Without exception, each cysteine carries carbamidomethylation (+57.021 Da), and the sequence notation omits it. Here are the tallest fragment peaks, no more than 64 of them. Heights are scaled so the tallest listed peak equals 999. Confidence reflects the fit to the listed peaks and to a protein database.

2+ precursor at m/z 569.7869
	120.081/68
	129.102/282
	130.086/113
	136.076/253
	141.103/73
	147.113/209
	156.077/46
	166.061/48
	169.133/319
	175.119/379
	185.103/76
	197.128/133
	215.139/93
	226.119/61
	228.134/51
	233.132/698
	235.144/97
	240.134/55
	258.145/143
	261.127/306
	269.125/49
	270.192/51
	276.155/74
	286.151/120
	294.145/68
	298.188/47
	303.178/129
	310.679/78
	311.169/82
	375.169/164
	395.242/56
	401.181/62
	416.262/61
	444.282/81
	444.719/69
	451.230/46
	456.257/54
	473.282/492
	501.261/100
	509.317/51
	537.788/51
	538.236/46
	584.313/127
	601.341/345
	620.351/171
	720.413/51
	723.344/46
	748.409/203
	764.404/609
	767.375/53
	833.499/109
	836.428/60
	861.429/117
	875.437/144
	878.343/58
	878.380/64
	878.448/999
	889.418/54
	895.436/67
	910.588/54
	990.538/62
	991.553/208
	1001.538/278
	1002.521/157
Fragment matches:
* 136.076 = imm Y
* 175.119 = y(1)
* 197.128 = b(2)-CH4SO
* 228.134 = int(LN)
* 233.132 = a(2)
* 261.127 = b(2)
* 286.151 = y(2)-NH3
* 303.178 = y(2)
* 311.169 = b(3)-CH4SO
* 375.169 = b(3)
* 416.262 = y(3)
* 456.257 = y(4)-NH3
* 473.282 = y(4)
* 537.788 = prec-CH4SO++
* 538.236 = b(4)
* 584.313 = y(5)-NH3
* 601.341 = y(5)
* 764.404 = y(6)
* 861.429 = y(7)-NH3
* 878.448 = y(7)
Putative peptide: M(ox)LNYQGLQR [99%]
Modifications: oxidation on M1 | Formula: C48H79N15O15S | Monoisotopic mass: 1137.5601 Da | Explained intensity: 55% | From protein: Galactocerebrosidase (GALC, P54803) | Position in protein: 212-220 | Taxon: Homo sapiens | Order not shown by the fragments: M1-L2

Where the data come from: The sample was taken from Homo sapiens. Conditions of this sample: clinical group: histologically normal; time: fetal; material: gut; extract: basic reversed-phase peptide fractionation; method: basic reversed-phase fractionation, LTQ Orbitrap Elite; fraction: 23. Enzyme used for proteolysis: trypsin. Fragmentation was carried out by HCD.